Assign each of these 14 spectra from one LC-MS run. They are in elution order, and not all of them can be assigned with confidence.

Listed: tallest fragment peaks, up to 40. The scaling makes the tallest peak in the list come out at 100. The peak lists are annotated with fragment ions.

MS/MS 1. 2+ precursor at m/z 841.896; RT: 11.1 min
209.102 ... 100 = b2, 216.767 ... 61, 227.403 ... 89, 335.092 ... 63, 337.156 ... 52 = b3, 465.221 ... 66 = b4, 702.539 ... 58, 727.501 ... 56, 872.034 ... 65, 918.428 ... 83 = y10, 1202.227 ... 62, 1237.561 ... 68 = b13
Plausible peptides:
1. HAQQQTAGADASANNAK - 0.90
Intensity explained: 45%; Organism: Escherichia coli; Measured neutral mass: 1681.777 Da

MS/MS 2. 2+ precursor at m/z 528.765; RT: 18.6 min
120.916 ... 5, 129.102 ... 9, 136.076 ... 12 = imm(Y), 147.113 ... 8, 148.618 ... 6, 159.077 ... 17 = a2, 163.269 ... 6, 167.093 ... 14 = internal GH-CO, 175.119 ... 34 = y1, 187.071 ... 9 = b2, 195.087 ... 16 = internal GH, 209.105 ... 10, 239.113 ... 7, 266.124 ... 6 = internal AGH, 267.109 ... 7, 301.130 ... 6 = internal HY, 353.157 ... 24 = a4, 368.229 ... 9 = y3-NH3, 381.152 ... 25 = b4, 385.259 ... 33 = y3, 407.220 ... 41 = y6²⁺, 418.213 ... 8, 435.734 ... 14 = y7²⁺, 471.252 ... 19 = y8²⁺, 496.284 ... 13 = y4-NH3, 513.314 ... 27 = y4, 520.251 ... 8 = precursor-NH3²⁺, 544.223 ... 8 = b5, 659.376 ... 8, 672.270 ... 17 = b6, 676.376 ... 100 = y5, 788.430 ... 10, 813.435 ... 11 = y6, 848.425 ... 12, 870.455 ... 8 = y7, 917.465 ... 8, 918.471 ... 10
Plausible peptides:
1. DAGHYQPLR - 0.99
Intensity explained: 80%; Organism: Escherichia coli; Measured neutral mass: 1055.515 Da

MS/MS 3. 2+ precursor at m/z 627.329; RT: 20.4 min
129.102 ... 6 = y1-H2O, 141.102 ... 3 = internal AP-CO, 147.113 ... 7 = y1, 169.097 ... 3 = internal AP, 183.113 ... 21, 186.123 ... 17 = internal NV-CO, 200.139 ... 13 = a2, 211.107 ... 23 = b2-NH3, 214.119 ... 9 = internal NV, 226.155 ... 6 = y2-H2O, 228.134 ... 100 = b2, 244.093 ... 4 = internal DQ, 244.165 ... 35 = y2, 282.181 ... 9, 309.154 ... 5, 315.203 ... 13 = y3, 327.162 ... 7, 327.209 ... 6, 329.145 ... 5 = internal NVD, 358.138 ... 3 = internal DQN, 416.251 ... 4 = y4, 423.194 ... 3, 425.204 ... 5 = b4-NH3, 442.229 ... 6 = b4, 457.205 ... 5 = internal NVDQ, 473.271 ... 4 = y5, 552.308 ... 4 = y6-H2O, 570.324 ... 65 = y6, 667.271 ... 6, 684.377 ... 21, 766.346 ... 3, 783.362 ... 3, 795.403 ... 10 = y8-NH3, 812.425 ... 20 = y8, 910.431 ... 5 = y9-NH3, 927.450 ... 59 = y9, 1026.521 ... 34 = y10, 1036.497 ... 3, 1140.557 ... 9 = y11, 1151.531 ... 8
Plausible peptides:
1. LNVDQNPGTAPK - 0.75
Measured neutral mass: 1252.643 Da

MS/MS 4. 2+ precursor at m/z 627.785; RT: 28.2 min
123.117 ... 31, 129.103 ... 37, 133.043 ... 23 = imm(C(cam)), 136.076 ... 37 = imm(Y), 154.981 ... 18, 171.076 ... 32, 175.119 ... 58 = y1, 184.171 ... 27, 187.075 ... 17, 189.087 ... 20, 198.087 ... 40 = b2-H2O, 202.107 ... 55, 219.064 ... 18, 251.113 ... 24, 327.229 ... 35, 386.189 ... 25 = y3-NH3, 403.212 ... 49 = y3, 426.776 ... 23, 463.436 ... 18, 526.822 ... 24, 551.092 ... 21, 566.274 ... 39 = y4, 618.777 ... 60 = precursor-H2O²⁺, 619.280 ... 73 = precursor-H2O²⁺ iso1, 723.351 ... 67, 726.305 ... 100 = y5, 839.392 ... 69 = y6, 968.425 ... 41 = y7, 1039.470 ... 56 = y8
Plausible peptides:
1. QSAELC[+57.0215]YPMR - 0.99
Intensity explained: 59%; Organism: Escherichia coli; Measured neutral mass: 1253.555 Da

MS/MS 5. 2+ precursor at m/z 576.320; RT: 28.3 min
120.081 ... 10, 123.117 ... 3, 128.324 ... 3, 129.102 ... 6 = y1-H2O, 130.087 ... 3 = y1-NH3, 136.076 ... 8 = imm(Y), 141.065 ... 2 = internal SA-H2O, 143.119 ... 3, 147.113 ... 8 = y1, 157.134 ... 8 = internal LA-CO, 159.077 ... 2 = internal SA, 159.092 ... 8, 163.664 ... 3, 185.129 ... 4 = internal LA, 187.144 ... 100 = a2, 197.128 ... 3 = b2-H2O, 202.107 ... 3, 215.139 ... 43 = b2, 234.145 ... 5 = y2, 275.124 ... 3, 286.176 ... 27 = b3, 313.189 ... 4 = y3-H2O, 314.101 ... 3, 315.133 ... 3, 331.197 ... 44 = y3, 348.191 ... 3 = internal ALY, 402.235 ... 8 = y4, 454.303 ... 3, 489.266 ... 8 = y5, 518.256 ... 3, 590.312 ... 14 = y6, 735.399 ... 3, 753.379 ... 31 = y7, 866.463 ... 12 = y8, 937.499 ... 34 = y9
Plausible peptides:
1. TLALYTSAPSK - 0.99
Intensity explained: 89%; Organism: Escherichia coli; Measured neutral mass: 1150.625 Da

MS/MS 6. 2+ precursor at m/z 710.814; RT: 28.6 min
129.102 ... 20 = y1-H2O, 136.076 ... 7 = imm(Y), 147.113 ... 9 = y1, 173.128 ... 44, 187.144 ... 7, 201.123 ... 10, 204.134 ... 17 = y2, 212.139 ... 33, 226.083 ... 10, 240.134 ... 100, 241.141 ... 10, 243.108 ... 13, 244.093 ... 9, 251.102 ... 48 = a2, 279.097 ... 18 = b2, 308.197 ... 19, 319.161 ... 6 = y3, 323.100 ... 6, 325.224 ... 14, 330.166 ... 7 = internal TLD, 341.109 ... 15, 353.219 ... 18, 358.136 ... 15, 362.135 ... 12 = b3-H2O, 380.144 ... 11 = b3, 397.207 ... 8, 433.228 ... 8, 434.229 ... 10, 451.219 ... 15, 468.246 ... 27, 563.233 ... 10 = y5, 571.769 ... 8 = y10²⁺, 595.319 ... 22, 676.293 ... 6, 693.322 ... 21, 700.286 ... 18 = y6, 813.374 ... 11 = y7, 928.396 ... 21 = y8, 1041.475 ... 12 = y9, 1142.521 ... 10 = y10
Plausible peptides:
1. DYTLDIHDEN[+0.9840]GK - 0.99
Intensity explained: 36%; Organism: Escherichia coli; Measured neutral mass: 1419.613 Da

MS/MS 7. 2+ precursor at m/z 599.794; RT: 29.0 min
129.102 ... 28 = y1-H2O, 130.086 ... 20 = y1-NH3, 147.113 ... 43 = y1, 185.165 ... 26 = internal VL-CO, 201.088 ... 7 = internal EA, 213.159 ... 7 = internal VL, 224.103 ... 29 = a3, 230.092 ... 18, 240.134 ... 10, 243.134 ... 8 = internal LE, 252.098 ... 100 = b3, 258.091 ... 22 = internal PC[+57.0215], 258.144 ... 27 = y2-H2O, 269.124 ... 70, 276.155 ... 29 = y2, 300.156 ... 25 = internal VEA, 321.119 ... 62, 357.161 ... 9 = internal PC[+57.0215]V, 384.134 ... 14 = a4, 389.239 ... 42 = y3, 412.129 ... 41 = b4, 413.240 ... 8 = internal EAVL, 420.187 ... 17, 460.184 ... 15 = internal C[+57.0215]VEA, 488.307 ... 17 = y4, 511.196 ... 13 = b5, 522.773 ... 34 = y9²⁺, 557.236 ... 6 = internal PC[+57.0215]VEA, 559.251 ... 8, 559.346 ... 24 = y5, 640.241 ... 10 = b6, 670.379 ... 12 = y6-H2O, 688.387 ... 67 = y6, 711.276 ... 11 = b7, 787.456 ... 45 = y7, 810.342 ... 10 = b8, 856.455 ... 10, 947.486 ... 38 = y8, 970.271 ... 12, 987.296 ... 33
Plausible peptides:
1. GN[-17.0265]PC[+57.0215]VEAVLEK - 0.75
Measured neutral mass: 1197.573 Da

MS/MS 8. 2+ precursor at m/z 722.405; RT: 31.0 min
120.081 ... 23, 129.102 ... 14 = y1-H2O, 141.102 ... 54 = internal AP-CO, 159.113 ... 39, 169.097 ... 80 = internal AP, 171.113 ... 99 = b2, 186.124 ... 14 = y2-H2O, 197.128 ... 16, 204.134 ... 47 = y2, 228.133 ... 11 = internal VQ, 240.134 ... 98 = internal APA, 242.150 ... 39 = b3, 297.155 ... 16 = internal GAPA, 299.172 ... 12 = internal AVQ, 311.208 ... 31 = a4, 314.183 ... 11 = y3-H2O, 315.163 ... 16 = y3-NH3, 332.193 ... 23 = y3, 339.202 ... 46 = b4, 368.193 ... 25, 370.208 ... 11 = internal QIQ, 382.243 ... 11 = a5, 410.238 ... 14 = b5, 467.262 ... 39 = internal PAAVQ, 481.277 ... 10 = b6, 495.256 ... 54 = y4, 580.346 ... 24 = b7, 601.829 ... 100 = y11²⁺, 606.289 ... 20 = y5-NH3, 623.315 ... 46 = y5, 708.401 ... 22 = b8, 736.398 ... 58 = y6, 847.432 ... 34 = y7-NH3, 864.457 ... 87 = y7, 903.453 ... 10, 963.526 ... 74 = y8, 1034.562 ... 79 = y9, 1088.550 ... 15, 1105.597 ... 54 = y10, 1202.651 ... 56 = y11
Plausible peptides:
1. IGAPAAVQIQYQGK - 0.99
Intensity explained: 92%; Organism: Escherichia coli; Measured neutral mass: 1442.795 Da

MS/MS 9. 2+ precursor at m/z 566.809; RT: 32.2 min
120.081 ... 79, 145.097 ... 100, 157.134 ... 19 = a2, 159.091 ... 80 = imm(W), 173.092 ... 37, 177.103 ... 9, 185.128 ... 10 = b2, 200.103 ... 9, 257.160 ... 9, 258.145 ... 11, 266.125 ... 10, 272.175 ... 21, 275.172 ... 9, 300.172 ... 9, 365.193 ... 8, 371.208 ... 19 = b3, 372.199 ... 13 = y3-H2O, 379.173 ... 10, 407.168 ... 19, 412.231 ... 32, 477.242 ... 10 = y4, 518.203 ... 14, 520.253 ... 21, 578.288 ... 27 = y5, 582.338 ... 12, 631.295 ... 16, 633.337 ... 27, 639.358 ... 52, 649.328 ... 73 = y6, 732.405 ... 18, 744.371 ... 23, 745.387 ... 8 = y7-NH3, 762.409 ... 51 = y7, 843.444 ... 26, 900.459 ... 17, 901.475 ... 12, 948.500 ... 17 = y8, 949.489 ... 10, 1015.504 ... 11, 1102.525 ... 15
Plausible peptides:
1. ALWLATSQSR - 0.99
Intensity explained: 34%; Organism: Escherichia coli; Measured neutral mass: 1131.603 Da

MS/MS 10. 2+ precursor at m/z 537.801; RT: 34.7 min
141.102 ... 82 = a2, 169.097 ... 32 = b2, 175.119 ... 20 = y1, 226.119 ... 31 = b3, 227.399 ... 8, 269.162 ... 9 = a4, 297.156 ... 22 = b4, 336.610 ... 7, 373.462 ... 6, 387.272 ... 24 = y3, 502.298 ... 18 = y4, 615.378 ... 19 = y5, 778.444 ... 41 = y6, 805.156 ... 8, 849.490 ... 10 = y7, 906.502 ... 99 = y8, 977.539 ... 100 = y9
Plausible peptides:
1. PAGAYLDIVR - 0.99
Intensity explained: 95%; Organism: Escherichia coli; Measured neutral mass: 1073.587 Da

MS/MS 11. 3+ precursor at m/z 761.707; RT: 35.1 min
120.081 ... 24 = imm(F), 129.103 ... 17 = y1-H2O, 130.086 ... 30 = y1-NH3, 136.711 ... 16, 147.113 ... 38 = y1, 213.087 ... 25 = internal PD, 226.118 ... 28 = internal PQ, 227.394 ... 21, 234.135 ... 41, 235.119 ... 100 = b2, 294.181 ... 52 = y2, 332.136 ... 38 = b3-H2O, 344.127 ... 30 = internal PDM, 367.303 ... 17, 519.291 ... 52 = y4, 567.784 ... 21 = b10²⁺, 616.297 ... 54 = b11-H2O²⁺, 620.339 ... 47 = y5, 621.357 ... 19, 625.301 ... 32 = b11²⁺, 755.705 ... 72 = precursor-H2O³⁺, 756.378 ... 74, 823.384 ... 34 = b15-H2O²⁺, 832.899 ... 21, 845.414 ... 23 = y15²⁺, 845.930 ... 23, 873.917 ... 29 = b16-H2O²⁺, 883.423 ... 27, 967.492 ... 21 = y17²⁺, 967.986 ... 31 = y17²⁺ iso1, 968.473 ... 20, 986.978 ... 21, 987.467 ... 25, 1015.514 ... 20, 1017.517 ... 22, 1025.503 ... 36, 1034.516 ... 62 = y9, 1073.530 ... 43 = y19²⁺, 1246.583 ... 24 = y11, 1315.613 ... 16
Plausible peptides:
1. HPDMLTSVRPN[+0.9840]GLEDTPQFK - 0.98
Intensity explained: 69%; Organism: Escherichia coli; Measured neutral mass: 2282.099 Da

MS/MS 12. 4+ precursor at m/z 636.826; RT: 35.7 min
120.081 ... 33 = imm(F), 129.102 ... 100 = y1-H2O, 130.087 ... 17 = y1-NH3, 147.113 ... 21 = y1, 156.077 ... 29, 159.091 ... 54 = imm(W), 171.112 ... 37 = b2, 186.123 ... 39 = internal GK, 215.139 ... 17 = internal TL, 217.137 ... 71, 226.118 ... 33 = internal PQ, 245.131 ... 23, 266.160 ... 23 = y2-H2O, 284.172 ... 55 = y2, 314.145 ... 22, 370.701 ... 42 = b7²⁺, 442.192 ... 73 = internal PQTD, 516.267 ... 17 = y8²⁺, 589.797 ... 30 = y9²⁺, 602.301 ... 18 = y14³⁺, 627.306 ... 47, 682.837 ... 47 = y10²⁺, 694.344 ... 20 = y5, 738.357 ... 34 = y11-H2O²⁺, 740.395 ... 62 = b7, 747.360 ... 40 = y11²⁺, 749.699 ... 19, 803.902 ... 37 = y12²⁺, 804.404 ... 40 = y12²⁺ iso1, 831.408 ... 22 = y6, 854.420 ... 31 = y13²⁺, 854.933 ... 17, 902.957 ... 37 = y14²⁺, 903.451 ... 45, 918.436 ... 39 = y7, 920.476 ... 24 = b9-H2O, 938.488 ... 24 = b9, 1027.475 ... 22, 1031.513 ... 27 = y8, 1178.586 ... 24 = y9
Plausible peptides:
1. LGKPQTDPTLEWFLSHC[+57.0215]HIHK - 0.99
Intensity explained: 79%; Organism: Escherichia coli; Measured neutral mass: 2543.275 Da

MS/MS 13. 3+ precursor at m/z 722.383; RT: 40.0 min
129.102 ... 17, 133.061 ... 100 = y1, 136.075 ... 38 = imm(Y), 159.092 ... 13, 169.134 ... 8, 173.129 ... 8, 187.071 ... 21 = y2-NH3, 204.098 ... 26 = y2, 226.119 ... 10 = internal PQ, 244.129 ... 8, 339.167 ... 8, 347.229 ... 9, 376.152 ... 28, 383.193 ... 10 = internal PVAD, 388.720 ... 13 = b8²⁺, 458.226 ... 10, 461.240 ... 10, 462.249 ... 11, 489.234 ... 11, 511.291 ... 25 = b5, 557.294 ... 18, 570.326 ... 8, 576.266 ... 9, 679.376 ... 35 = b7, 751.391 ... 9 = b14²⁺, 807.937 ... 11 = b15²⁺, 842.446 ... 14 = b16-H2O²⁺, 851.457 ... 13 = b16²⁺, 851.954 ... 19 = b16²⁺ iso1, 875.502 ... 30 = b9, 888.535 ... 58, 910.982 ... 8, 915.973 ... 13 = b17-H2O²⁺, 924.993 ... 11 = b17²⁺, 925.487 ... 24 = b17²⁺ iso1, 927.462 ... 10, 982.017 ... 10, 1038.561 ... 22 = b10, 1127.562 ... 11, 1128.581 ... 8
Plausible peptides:
1. KPVADPAPVYPQTHLSFLAN - 0.99
Intensity explained: 61%; Organism: Escherichia coli; Measured neutral mass: 2164.127 Da

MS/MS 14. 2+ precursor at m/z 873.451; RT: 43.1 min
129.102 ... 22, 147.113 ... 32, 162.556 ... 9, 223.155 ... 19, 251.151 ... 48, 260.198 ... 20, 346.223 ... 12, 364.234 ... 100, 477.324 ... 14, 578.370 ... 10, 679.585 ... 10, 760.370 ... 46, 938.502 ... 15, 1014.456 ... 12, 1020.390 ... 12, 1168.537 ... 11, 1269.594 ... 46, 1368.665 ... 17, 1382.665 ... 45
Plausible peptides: not identified
Measured neutral mass: 1744.887 Da

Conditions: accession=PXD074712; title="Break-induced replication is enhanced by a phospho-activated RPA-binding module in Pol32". Organisms in this study: Escherichia coli and Saccharomyces cerevisiae. Recorded for this sample: material: recombinant Trx-Pol32 RBM (aa 248-264) fusion protein expressed in E. coli; treatment: in vitro kinase reaction with TAP-tagged Rim11. The protein sample was treated with trypsin for digestion. How were the spectra acquired? On Orbitrap Exploris 480, using HCD.